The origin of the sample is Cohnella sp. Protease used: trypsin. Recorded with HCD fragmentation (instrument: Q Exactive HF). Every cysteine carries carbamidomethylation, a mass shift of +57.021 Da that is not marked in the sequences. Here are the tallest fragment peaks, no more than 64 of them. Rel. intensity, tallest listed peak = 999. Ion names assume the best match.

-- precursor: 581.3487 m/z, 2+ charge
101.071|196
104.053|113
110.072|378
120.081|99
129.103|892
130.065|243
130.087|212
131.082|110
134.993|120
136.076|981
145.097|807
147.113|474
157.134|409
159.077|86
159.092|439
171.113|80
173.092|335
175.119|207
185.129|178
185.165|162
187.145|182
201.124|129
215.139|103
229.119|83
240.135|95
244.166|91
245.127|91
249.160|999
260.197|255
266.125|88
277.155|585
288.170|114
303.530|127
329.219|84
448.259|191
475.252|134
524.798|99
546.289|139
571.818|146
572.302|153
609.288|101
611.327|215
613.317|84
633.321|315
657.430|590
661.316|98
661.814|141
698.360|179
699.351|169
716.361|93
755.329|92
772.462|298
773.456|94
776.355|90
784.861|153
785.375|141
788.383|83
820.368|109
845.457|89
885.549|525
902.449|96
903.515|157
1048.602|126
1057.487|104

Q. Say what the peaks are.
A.
y1-18 129.103
y1-17 130.087
imm. Y 136.076
y1 147.113
a2 249.160
b2 277.155
y6^2+ 329.219
y9^2+ 524.798
y6 657.430
y7 772.462
y8 885.549
y9 1048.602

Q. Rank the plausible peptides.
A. LYIDPTALKK
Assignment confidence: 0.98

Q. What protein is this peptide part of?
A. Flagellar hook-associated protein 2 (fliD, A0ABT6TU16, Cohnella hashimotonis), residues 494 to 503.

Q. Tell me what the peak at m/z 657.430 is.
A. Assignment for m/z 657.430: y6, i.e. the last 6 residues (PTALKK), charge 1+.

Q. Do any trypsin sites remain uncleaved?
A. 1 in total, after K9.

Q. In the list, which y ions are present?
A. y1, y6, y7, y8 and y9.